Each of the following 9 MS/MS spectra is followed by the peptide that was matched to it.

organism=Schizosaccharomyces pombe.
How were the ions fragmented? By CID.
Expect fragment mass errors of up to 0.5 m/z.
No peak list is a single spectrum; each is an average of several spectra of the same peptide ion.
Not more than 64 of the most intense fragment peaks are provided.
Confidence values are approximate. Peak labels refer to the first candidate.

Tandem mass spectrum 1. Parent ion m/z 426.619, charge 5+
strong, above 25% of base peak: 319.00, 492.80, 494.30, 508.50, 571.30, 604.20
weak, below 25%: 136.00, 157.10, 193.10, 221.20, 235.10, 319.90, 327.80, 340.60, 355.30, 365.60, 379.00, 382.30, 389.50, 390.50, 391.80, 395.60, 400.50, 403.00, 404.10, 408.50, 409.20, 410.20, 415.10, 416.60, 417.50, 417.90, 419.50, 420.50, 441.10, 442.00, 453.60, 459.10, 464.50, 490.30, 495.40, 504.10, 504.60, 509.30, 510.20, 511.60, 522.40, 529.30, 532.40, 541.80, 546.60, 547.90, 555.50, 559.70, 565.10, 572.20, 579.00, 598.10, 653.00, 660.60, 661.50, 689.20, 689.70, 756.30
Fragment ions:
327.80,y5^2
579.00,y9^2
504.60,y12^3
571.30,y14^3
604.20,y15^3
157.10,b2
490.30,b5
492.80,b13^3
136.00,immonium Y
Best match: VGYVAQHAFHHLDQHLEK
Confidence in the match: almost certain
Mods: none
Elemental formula: C97H141N29O26
Theoretical neutral mass: 2128.0603 Da
Matched intensity: 33%
Organism: Schizosaccharomyces pombe

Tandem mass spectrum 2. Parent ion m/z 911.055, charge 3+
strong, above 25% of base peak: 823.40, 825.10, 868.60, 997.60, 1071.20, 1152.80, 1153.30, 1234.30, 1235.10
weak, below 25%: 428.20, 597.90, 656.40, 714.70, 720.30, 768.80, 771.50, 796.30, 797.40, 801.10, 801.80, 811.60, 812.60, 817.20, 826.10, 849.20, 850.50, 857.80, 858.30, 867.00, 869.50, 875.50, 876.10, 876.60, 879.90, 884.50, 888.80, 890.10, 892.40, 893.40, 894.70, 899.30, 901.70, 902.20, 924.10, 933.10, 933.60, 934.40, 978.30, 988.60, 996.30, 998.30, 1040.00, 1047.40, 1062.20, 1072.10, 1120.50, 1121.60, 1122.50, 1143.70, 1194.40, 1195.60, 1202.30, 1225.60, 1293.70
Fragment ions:
656.40,y6
771.50,y7
1047.40,y9
1194.40,y10
597.90,y10^2
1293.70,y11
796.30,y14^2
825.10,y15^2
868.60,y16^2
933.10,y17^2
997.60,y18^2
1071.20,y19^2
714.70,y19^3
1152.80,y20^2
1234.30,y21^2
823.40,y21^3
428.20,b3
996.30,b7
899.30,b15^2
924.10,y17-18^2
988.60,y18-18^2
978.30,b7-18
1195.60,y10 13C
Best match: TYYYM[Oxidation]EESGPSNVFLYDHAEGDK
Confidence in the match: almost certain
Mods: oxidation on M5
Elemental formula: C122H167N27O43S
Theoretical neutral mass: 2730.1432 Da
Matched intensity: 58%
Organism: Schizosaccharomyces pombe

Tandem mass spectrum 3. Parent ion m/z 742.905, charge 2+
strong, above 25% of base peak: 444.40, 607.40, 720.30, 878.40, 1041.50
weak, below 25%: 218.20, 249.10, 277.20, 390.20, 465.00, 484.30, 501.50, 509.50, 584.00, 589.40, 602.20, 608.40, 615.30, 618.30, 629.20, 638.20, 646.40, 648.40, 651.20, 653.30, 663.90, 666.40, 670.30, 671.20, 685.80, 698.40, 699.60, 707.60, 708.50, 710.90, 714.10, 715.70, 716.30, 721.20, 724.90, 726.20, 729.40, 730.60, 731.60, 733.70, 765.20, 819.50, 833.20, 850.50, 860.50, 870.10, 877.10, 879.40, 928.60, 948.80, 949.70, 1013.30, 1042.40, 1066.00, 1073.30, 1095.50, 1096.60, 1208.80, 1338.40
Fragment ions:
218.20,y2
444.40,y4
607.40,y5
720.30,y6
819.50,y7
1095.50,y9
1208.80,y10
277.20,b2
390.20,b3
666.40,b5
765.20,b6
878.40,b7
1041.50,b8
1338.40,b11
648.40,b5-18
860.50,b7-18
249.10,a2
638.20,a5
850.50,a7
608.40,y5 13C
721.20,y6 13C
879.40,b7 13C
1042.40,b8 13C
1096.60,y9 13C
Best match: YLLFEVLYPEAK
Confidence in the match: almost certain
Mods: none
Elemental formula: C74H109N13O19
Theoretical neutral mass: 1483.7963 Da
Matched intensity: 66%
Organism: Schizosaccharomyces pombe

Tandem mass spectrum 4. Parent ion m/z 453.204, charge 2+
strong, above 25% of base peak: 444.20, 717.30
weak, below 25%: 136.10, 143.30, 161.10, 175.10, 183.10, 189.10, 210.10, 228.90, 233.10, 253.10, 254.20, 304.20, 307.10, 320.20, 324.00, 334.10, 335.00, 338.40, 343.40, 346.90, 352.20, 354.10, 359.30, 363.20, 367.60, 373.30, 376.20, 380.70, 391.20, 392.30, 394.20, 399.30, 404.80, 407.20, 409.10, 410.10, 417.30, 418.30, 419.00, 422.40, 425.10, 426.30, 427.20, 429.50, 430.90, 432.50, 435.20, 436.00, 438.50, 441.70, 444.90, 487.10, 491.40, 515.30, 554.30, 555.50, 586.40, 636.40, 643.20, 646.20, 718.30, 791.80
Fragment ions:
175.10,y1
304.20,y2
391.20,y3
554.30,y4
717.30,y5
359.30,y5^2
189.10,b2
352.20,b3
515.30,b4
334.10,b3-18
161.10,a2
444.20,parent-18^2
392.30,y3 13C
718.30,y5 13C
Best match: STYYSER
Confidence in the match: almost certain
Mods: none
Elemental formula: C39H56N10O15
Theoretical neutral mass: 904.3927 Da
Matched intensity: 54%
Organism: Schizosaccharomyces pombe

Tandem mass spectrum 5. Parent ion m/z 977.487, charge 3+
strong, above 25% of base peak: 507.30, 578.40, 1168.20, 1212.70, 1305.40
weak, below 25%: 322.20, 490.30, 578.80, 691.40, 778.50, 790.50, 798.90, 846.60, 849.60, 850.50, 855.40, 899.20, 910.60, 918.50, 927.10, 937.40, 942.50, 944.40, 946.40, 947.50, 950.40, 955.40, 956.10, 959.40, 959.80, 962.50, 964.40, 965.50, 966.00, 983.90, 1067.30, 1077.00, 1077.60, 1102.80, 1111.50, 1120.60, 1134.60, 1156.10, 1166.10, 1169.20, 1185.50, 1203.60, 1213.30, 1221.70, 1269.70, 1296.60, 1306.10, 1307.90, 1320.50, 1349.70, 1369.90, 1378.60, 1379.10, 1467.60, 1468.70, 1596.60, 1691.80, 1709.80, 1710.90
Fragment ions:
322.20,y2
507.30,y4
578.40,y5
691.40,y6
778.50,y7
849.60,y8
964.40,y9
1077.60,y10
1134.60,y11
1320.50,b12
1467.60,b13
1596.60,b14
798.90,b14^2
899.20,b16^2
983.90,b18^2
1077.00,b20^2
1120.60,b21^2
1212.70,b23^2
1269.70,b24^2
1305.40,b25^2
1378.60,b26^2
490.30,y4-17
946.40,y9-18
947.50,y9-17
955.40,b9-18
918.50,b17-18^2
1111.50,b21-18^2
1168.20,b22-18^2
1369.90,b26-18^2
846.60,b15-18^2 or y16-18^2
855.40,b15^2 or y16^2
1221.70,y12 or b11
1709.80,b15 or y16
850.50,y8 13C
1468.70,b13 13C
Best match: VSITSLDQETM[Oxidation]VFEISGIDASIANAFR
Confidence in the match: almost certain
Mods: oxidation on M11
Elemental formula: C127H204N32O45S
Theoretical neutral mass: 2929.4379 Da
Matched intensity: 65%
Organism: Schizosaccharomyces pombe

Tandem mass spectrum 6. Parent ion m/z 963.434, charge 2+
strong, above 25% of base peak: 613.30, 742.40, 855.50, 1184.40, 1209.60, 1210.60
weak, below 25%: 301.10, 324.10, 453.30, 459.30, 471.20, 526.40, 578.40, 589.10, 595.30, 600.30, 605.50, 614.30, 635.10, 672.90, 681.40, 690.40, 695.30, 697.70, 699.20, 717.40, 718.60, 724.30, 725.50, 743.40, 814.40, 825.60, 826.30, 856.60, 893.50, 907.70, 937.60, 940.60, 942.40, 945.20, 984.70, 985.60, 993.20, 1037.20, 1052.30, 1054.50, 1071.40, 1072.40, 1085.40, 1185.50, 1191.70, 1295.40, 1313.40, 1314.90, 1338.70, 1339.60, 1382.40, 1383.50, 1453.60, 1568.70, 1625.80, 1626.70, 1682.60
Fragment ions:
301.10,y3
526.40,y5
613.30,y6
742.40,y7
855.50,y8
1209.60,y11
605.50,y11^2
1338.70,y12
1453.60,y13
1568.70,y14
717.40,b6
814.40,b7
942.40,b8
1071.40,b9
1184.40,b10
1313.40,b11
1625.80,b14
1682.60,b15
595.30,y6-18
724.30,y7-18
1191.70,y11-18
699.20,b6-18
1054.50,b9-17
1295.40,b11-18
614.30,y6 13C
718.60,b6 13C
743.40,y7 13C
856.60,y8 13C
1072.40,b9 13C
1185.50,b10 13C
1210.60,y11 13C
1339.60,y12 13C
1626.70,b14 13C
Best match: VEEDDEPQEIESPQGPK
Confidence in the match: almost certain
Mods: none
Elemental formula: C80H124N20O35
Theoretical neutral mass: 1924.8538 Da
Matched intensity: 80%
Organism: Schizosaccharomyces pombe

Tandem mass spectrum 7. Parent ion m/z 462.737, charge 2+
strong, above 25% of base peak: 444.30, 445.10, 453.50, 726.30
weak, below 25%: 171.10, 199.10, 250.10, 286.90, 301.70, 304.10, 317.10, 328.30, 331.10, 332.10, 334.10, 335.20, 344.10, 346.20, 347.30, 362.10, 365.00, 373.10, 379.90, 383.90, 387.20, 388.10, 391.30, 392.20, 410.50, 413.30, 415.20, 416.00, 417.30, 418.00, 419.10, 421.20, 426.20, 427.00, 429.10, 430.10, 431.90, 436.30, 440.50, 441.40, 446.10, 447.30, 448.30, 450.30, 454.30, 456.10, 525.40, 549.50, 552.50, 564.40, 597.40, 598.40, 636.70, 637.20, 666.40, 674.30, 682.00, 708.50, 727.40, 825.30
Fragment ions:
335.20,y3
450.30,y4
597.40,y5
726.30,y6
825.30,y7
199.10,b2
328.30,b3
171.10,a2
453.50,parent-18^2
598.40,y5 13C
727.40,y6 13C
Best match: VVEFDSTK
Confidence in the match: almost certain
Mods: none
Elemental formula: C41H65N9O15
Theoretical neutral mass: 923.4600 Da
Matched intensity: 45%
Organism: Schizosaccharomyces pombe

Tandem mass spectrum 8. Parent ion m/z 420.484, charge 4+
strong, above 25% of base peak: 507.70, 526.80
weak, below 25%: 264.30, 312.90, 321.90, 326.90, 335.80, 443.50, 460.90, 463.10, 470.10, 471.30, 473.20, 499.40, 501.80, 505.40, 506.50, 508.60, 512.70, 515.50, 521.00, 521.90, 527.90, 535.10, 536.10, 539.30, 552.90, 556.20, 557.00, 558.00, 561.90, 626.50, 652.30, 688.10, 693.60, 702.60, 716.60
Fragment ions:
507.70,y12^3
526.80,y13^3
702.60,b12^2
470.10,y7^2 or y11^3
Best match: TGLRELAERLYTEK
Confidence in the match: almost certain
Mods: none
Elemental formula: C73H123N21O24
Theoretical neutral mass: 1677.9050 Da
Matched intensity: 58%
Organism: Schizosaccharomyces pombe

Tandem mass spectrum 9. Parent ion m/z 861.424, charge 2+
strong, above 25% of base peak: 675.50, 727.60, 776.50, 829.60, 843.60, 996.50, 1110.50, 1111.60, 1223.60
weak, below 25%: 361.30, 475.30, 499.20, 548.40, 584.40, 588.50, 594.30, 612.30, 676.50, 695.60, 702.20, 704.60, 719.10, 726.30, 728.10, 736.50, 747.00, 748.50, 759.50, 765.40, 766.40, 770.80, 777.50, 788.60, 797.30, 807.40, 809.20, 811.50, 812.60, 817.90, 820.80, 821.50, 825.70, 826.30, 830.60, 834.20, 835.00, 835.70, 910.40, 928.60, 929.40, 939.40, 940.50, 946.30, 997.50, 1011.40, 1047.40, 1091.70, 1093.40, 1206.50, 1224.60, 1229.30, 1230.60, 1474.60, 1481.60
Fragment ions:
361.30,y3
475.30,y4
588.50,y5
675.50,y6
776.50,y7
939.40,y8
996.50,y9
1110.50,y10
1223.60,y11
736.50,y13^2
499.20,b4
726.30,b6
946.30,b8
1047.40,b9
1474.60,b13
759.50,y7-17
594.30,b5-18
765.40,b7-18
766.40,b7-17
929.40,b8-17
1230.60,b11-17
612.30,b5 or y11^2
676.50,y6 13C
777.50,y7 13C
940.50,y8 13C
997.50,y9 13C
1111.60,y10 13C
1224.60,y11 13C
Best match: YSTM[Oxidation]INGYTSLNLTK
Confidence in the match: almost certain
Mods: oxidation on M4
Elemental formula: C75H120N18O26S
Theoretical neutral mass: 1720.8342 Da
Matched intensity: 53%
Organism: Schizosaccharomyces pombe